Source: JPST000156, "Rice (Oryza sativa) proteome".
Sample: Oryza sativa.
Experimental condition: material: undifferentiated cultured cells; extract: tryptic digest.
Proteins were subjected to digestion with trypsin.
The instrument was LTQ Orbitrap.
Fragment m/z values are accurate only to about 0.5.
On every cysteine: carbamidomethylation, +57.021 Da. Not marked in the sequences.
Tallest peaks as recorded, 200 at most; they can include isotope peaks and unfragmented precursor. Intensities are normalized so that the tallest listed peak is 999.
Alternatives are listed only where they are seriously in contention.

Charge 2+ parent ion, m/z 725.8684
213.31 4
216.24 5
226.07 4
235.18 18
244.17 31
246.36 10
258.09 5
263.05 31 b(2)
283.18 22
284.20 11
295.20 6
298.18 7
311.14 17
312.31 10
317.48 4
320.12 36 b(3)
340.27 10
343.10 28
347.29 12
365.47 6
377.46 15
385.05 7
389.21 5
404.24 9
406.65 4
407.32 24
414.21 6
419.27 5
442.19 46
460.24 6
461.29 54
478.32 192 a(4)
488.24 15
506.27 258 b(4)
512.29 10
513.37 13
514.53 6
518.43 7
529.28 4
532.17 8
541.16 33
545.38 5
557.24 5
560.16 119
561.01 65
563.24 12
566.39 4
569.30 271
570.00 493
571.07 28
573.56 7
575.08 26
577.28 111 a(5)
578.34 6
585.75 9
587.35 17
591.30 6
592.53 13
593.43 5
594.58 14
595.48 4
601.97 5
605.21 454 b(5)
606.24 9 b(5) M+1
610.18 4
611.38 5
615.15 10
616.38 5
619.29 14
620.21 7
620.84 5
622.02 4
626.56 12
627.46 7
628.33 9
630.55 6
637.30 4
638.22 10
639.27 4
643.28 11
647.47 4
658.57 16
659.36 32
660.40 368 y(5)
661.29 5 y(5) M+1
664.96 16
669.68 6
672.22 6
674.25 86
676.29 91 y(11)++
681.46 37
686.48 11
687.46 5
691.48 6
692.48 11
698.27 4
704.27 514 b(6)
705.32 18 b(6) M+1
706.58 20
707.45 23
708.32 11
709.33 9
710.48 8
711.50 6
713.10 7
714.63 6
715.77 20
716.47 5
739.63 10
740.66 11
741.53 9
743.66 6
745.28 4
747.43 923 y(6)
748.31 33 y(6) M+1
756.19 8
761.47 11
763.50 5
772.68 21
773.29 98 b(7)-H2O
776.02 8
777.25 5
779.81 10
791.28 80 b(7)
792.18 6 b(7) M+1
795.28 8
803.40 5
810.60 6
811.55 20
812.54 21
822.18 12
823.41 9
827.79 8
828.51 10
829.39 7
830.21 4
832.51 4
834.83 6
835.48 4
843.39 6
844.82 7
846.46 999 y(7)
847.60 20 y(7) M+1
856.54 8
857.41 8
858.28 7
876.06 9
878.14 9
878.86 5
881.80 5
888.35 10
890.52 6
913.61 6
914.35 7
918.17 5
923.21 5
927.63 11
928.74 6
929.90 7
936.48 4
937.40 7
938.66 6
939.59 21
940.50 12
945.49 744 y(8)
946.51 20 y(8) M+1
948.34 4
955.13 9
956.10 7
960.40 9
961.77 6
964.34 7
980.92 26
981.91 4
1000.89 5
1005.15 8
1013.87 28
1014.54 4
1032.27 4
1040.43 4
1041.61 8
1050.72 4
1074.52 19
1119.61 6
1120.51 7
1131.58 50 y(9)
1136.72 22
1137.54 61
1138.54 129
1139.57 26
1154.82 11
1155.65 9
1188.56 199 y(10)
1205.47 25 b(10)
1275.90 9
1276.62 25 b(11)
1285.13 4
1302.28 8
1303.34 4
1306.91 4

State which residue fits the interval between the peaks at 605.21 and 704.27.
The interval measures 99.06 and matches valine (V), residue mass 99.07.

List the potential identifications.
VYGWVVSPWMAR
How sure: 0.99

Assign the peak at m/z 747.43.
mz=747.43; ion=y(6); description=the last 6 residues (SPWMAR), charge 1+

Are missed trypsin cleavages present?
None were missed.

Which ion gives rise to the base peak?
The signal at m/z 846.46 is annotated y(7): the last 7 residues (VSPWMAR), charge 1+.

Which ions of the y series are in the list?
y5, y6, y7, y8, y9, y10 and y11.